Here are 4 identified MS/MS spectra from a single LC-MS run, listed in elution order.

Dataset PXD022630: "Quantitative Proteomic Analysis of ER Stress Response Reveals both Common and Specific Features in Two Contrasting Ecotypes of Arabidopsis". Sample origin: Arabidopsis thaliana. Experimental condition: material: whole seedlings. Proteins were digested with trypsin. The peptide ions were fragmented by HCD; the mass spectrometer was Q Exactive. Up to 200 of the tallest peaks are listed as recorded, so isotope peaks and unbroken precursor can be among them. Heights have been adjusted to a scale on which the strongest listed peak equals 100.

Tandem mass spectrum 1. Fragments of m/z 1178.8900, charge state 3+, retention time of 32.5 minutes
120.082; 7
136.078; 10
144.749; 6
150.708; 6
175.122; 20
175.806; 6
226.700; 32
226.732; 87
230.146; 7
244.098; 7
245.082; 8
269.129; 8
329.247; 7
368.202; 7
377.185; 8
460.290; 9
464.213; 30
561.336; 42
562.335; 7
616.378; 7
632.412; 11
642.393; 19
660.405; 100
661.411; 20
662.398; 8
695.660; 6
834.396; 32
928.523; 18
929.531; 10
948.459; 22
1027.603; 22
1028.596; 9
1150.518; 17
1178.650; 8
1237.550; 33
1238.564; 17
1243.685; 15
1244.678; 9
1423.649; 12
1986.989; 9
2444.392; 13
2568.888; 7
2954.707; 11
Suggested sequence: (tmt)-VMTVPGNVSEFDEDQAYSVSSDNPSSVSSDR
Match confidence: 0.99
Elemental formula: C144[13C]4H229N38[15N]O59S
Theoretical neutral mass: 3533.5943 Da
Matched peaks: 120.082: imm(F) | 136.078: imm(Y) | 175.122: y1 | 244.098: int. DQ | 245.082: int. DE | 269.129: int. PGN | 329.247: b1 | 368.202: int. VPGN | 377.185: y3 | 460.290: b2 | 464.213: y4 | 561.336: b3 | 562.335: b3 isotope | 632.412: a4 | 642.393: b4-H2O | 660.405: b4 | 661.411: b4 isotope | 834.396: y8 | 928.523: b7 | 929.531: b7 isotope | 948.459: y9 | 1027.603: b8 | 1028.596: b8 isotope | 1150.518: y11 | 1237.550: y12 | 1238.564: y12 isotope | 1243.685: b10 | 1244.678: b10 isotope | 1423.649: y14

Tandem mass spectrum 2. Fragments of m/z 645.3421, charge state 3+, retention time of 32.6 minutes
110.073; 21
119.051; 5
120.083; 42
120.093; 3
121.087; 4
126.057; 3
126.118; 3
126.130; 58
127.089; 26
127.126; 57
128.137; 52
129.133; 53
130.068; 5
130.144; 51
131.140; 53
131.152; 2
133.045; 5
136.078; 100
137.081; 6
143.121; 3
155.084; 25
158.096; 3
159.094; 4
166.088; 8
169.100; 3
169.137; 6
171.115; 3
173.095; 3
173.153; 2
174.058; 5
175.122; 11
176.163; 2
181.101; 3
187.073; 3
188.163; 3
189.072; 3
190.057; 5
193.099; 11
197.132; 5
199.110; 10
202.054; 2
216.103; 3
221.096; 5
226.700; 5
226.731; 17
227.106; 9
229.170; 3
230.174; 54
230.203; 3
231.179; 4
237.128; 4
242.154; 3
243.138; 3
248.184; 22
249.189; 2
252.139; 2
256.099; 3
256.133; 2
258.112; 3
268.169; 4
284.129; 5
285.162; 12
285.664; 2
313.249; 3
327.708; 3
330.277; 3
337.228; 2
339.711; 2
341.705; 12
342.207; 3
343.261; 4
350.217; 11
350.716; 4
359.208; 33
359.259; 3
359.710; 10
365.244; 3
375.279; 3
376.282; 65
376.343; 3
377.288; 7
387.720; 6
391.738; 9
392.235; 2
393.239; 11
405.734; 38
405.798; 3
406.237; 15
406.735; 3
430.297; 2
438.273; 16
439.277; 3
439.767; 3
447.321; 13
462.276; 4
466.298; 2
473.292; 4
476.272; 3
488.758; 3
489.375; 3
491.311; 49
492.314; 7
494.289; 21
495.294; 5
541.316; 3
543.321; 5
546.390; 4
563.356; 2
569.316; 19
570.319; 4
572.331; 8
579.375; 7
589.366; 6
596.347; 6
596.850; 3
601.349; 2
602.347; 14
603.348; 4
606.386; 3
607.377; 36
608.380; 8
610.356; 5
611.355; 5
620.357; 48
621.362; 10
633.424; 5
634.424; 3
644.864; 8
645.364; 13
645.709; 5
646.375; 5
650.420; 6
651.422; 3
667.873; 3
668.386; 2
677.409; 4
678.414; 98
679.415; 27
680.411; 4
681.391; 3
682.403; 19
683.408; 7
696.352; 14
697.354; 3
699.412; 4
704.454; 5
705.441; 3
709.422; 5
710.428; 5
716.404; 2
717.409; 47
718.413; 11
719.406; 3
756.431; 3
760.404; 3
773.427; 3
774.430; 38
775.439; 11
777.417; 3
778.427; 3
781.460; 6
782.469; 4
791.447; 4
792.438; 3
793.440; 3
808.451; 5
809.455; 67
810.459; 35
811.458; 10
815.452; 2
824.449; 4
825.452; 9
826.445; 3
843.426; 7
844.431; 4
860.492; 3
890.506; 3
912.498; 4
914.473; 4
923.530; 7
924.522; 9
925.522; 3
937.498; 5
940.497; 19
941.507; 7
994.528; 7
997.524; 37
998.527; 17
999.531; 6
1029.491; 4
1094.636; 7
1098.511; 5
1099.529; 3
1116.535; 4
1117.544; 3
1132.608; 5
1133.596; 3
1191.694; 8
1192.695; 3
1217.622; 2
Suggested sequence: (tmt)-YTIAMMGYGPEDK(tmt)
Match confidence: 0.99
Elemental formula: C81[13C]8H138N16[15N]2O25S2
Theoretical neutral mass: 1932.9731 Da
Matched peaks: 126.118: reporter | 126.130: reporter | 127.089: int. GP-CO | 127.126: reporter | 128.137: reporter | 129.133: reporter | 130.144: reporter | 131.140: reporter | 131.152: reporter | 136.078: imm(Y) | 137.081: imm(Y) isotope | 155.084: int. GP | 189.072: int. MG | 193.099: int. GY-CO | 199.110: int. PE-CO | 221.096: int. GY | 227.106: int. PE | 230.174: cleaved tag | 231.179: cleaved tag isotope | 284.129: int. GPE | 359.208: y4 2+ | 359.259: y1-NH3 | 359.710: y4 2+ isotope | 365.244: a1 | 376.282: y1 | 377.288: y1 isotope | 387.720: y5 2+ | 393.239: b1 | 466.298: a2 | 473.292: y2-H2O | 488.758: y7-H2O 2+ | 491.311: y2 | 492.314: y2 isotope | 494.289: b2 | 495.294: b2 isotope | 579.375: a3 | 589.366: b3-H2O | 602.347: y3-H2O | 603.348: y3-H2O isotope | 607.377: b3 | 608.380: b3 isotope | 620.357: y3 | 621.362: y3 isotope | 650.420: a4 | 651.422: a4 isotope | 678.414: b4 | 679.415: b4 isotope | 680.411: b4 2nd isotope | 717.409: y4 | 718.413: y4 isotope | 719.406: y4 2nd isotope | 774.430: y5 | 775.439: y5 isotope | 781.460: a5 | 782.469: a5 isotope | 791.447: b5-H2O | 792.438: b5-H2O isotope | 809.455: b5 | 810.459: b5 isotope | 811.458: b5 2nd isotope | 912.498: a6 | 937.498: y6 | 940.497: b6 | 941.507: b6 isotope | 994.528: y7 | 997.524: b7 | 998.527: b7 isotope | 999.531: b7 2nd isotope

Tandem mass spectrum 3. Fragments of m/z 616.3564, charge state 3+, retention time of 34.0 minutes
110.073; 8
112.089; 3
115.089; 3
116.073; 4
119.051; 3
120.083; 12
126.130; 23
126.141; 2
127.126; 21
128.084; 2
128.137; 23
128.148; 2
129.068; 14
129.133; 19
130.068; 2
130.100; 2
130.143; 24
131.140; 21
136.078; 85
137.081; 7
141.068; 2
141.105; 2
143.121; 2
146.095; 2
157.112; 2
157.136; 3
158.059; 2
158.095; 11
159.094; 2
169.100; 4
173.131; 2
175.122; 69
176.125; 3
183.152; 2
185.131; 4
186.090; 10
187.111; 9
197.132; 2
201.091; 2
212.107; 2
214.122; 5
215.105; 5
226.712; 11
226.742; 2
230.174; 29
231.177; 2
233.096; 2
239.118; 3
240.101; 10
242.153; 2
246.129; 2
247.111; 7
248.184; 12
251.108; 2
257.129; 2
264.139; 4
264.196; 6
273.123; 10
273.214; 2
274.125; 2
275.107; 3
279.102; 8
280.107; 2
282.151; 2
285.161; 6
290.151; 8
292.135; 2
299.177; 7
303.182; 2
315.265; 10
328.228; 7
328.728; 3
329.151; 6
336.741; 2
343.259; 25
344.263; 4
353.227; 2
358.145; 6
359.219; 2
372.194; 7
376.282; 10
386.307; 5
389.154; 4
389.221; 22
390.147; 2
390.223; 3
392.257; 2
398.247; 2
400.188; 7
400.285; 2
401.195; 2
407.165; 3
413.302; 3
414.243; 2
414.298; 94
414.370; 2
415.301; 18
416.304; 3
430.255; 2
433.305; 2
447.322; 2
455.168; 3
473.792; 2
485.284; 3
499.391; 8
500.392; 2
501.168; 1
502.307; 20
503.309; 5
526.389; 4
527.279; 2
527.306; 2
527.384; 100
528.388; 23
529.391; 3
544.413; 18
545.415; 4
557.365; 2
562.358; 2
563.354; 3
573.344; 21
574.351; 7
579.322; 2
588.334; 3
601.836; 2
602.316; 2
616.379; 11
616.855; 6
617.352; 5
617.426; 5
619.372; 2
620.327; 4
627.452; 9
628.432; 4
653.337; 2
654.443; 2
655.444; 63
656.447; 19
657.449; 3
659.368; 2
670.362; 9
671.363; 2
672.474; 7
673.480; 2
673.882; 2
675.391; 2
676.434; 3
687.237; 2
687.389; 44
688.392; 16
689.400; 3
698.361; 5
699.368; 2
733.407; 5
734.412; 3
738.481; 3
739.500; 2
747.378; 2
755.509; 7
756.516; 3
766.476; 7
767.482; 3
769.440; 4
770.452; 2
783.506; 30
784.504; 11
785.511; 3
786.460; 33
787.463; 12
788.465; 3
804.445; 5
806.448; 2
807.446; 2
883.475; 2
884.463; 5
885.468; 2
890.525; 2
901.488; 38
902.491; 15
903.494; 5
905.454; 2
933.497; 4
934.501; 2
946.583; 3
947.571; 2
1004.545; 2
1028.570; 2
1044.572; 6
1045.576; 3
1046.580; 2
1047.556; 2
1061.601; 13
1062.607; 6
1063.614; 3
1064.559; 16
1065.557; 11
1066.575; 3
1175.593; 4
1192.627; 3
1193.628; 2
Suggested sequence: (tmt)-IALQQYDVNAIVDR
Match confidence: 0.99
Elemental formula: C79[13C]4H136N21[15N]O25
Theoretical neutral mass: 1846.0152 Da
Matched peaks: 112.089: imm(R-NH3) | 126.130: reporter | 127.126: reporter | 128.137: reporter | 129.133: reporter | 130.143: reporter | 131.140: reporter | 136.078: imm(Y) | 137.081: imm(Y) isotope | 157.112: y1-H2O | 157.136: int. AL-CO | 158.095: y1-NH3 | 175.122: y1 | 176.125: y1 isotope | 185.131: int. AL | 186.090: int. NA | 187.111: int. DV-CO | 214.122: int. VN | 215.105: int. DV | 230.174: cleaved tag | 231.177: cleaved tag isotope | 242.153: int. LQ | 251.108: int. YD-CO | 257.129: int. QQ | 264.139: int. QY-CO | 273.123: y2-NH3 | 274.125: y2-NH3 isotope | 279.102: int. YD | 280.107: int. YD isotope | 285.161: int. VNA | 290.151: y2 | 292.135: int. QY | 299.177: int. NAI | 315.265: a1 | 329.151: int. DVN | 343.259: b1 | 344.263: b1 isotope | 372.194: y3-NH3 | 386.307: a2 | 389.221: y3 | 390.223: y3 isotope | 398.247: int. VNAI | 400.188: int. DVNA | 401.195: int. DVNA isotope | 407.165: int. QYD | 414.298: b2 | 415.301: b2 isotope | 416.304: b2 2nd isotope | 485.284: y4-NH3 | 499.391: a3 | 500.392: a3 isotope | 502.307: y4 | 503.309: y4 isotope | 527.384: b3 | 528.388: b3 isotope | 529.391: b3 2nd isotope | 573.344: y5 | 574.351: y5 isotope | 627.452: a4 | 655.444: b4 | 656.447: b4 isotope | 657.449: b4 2nd isotope | 670.362: y6-NH3 | 671.363: y6-NH3 isotope | 687.389: y6 | 688.392: y6 isotope | 689.400: y6 2nd isotope | 755.509: a5 | 756.516: a5 isotope | 766.476: b5-NH3 | 767.482: b5-NH3 isotope | 769.440: y7-NH3 | 770.452: y7-NH3 isotope | 783.506: b5 | 784.504: b5 isotope | 785.511: b5 2nd isotope | 786.460: y7 | 787.463: y7 isotope | 788.465: y7 2nd isotope | 883.475: y8-H2O | 884.463: y8-NH3 | 885.468: y8-NH3 isotope | 901.488: y8 | 902.491: y8 isotope | 903.494: y8 2nd isotope | 1044.572: b7-NH3 | 1045.576: b7-NH3 isotope | 1046.580: b7-NH3 2nd isotope | 1061.601: b7 | 1062.607: b7 isotope | 1063.614: b7 2nd isotope | 1064.559: y9 | 1065.557: y9 isotope | 1066.575: y9 2nd isotope | 1175.593: y10-NH3

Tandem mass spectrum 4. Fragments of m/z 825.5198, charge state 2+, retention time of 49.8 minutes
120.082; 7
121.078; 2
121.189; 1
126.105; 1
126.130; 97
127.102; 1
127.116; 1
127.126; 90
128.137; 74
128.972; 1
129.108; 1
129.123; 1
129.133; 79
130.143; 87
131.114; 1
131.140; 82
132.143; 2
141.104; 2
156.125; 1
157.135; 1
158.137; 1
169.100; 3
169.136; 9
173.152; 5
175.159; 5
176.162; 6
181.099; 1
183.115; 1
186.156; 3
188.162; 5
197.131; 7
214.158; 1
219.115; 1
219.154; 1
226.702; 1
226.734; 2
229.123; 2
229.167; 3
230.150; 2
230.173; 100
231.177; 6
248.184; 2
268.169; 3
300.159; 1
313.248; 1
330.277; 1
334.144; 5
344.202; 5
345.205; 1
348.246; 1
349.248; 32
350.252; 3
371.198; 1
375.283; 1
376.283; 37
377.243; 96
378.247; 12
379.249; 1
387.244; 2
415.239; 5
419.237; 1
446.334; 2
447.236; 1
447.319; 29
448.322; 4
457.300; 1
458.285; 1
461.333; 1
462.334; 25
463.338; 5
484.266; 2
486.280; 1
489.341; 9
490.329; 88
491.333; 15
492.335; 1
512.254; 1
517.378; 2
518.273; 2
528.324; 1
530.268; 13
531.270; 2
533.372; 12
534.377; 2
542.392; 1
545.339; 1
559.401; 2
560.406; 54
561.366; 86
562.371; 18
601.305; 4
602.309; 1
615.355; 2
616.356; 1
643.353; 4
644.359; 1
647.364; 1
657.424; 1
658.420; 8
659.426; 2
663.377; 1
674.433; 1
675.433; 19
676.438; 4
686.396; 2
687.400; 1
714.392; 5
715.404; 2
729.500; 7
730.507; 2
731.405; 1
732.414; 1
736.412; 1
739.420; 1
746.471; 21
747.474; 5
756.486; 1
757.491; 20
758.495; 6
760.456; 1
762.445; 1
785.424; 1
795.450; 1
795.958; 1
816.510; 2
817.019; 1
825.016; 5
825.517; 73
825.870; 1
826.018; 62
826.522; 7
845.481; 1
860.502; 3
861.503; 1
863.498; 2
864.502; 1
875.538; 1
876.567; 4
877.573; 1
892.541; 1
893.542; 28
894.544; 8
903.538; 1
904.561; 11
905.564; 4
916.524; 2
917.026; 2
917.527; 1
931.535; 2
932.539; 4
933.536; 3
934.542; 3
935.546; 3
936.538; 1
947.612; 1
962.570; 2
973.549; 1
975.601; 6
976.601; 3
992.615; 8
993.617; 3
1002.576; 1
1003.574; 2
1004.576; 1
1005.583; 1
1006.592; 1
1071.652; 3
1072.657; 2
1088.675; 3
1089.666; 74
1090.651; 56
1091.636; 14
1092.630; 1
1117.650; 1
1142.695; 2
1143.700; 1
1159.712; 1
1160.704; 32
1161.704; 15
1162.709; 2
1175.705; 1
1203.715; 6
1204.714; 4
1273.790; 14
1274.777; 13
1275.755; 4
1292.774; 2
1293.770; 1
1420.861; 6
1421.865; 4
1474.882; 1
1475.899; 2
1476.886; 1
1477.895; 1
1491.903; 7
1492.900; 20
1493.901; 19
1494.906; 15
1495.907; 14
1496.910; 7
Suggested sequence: (tmt)-FIAPVFADLAK(tmt)
Match confidence: 0.99
Elemental formula: C75[13C]8H130N14[15N]2O18
Theoretical neutral mass: 1648.9958 Da
Matched peaks: 120.082: imm(F) | 126.130: reporter | 127.126: reporter | 128.137: reporter | 129.133: reporter | 130.143: reporter | 131.140: reporter | 132.143: reporter isotope | 141.104: int. AP-CO | 169.100: int. AP | 169.136: int. PV-CO | 197.131: int. PV | 219.115: int. FA | 229.123: int. DL | 230.173: cleaved tag | 231.177: cleaved tag isotope | 268.169: int. APV | 300.159: int. ADL | 334.144: int. FAD | 344.202: int. PVF | 345.205: int. PVF isotope | 349.248: a1 | 350.252: a1 isotope | 371.198: int. ADLA | 376.283: y1 | 377.243: b1 | 378.247: b1 isotope | 379.249: b1 2nd isotope | 415.239: int. APVF | 447.236: int. FADL | 447.319: y2 | 448.322: y2 isotope | 462.334: a2 | 463.338: a2 isotope | 490.329: b2 | 491.333: b2 isotope | 492.335: b2 2nd isotope | 530.268: int. PVFAD | 531.270: int. PVFAD isotope | 533.372: a3 | 534.377: a3 isotope | 542.392: y3-H2O | 545.339: y8 2+ | 560.406: y3 | 561.366: b3 | 562.371: b3 isotope | 643.353: int. PVFADL | 644.359: int. PVFADL isotope | 657.424: y4-H2O | 658.420: b4 | 659.426: b4 isotope | 675.433: y4 | 676.438: y4 isotope | 729.500: a5 | 730.507: a5 isotope | 746.471: y5 | 747.474: y5 isotope | 757.491: b5 | 758.495: b5 isotope | 816.510: precursor-H2O 2+ | 817.019: precursor-H2O 2+ isotope | 825.517: precursor 2+ | 826.018: precursor 2+ isotope | 826.522: precursor 2+ 2nd isotope | 875.538: y6-H2O | 876.567: a6 | 877.573: a6 isotope | 893.542: y6 | 894.544: y6 isotope | 904.561: b6 | 905.564: b6 isotope | 947.612: a7 | 975.601: b7 | 976.601: b7 isotope | 992.615: y7 | 993.617: y7 isotope | 1071.652: y8-H2O | 1072.657: y8-H2O isotope | 1089.666: y8 | 1142.695: y9-H2O | 1143.700: y9-H2O isotope | 1160.704: y9 | 1161.704: y9 isotope | 1162.709: y9 2nd isotope | 1175.705: a9 | 1203.715: b9 | 1204.714: b9 isotope | 1273.790: y10 | 1274.777: y10 isotope